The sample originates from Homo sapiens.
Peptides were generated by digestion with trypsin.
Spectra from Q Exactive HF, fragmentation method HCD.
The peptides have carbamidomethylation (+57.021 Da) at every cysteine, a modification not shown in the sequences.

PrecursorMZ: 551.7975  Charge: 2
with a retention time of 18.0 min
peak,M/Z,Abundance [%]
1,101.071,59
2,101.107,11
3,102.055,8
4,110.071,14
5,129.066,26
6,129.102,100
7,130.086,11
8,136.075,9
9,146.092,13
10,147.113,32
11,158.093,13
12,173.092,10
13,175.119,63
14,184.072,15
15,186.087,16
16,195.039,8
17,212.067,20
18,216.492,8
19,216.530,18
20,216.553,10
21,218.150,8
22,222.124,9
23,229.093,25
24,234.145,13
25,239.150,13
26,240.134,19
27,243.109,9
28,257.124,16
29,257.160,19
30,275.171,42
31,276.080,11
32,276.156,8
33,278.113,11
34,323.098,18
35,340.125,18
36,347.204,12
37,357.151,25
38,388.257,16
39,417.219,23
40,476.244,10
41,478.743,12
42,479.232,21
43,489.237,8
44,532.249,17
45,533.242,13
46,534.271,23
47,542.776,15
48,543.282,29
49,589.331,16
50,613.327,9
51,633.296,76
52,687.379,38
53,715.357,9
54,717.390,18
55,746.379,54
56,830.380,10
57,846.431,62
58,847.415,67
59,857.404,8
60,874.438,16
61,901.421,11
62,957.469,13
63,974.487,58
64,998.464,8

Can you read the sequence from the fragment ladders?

The precursor has m/z 551.7975 and charge 2+, which gives a neutral mass of 1101.580 Da.

y ions, from the C-terminus, starting at water plus a proton (19.018):
y1 175.119: +156.101 = R
y3 347.204: +172.085 = a gap, perhaps A + T
y4 476.244: +129.040 = E
y5 589.331: +113.087 = L/I
y6 717.390: +128.059 = Q
y7 846.431: +129.041 = E
y8 974.487: +128.056 = Q
Last y ion to whole peptide (MH+): 128.10 = K

These singly charged ions give only part of the sequence: KQEQLE(172.085 Da)R. I and L are not distinguished.

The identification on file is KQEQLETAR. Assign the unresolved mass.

TA accounts for the 172.085 gap (calc. 172.085).
Peptide mass: 1101.578 Da (calculated).

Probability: 99%
Fragment annotation: 175.12 y1, 347.20 y3, 476.24 y4, 589.33 y5, 717.39 y6, 846.43 y7, 974.49 y8, 257.16 b2, 158.09 y1-NH3, 957.47 y8-NH3, 478.74 y8-H2O++, 479.23 y8-NH3++, 239.15 b2-H2O, 240.13 b2-NH3, 101.11 a1, 543.28 precursor-NH3++, 101.07 immonium Q, 102.06 immonium E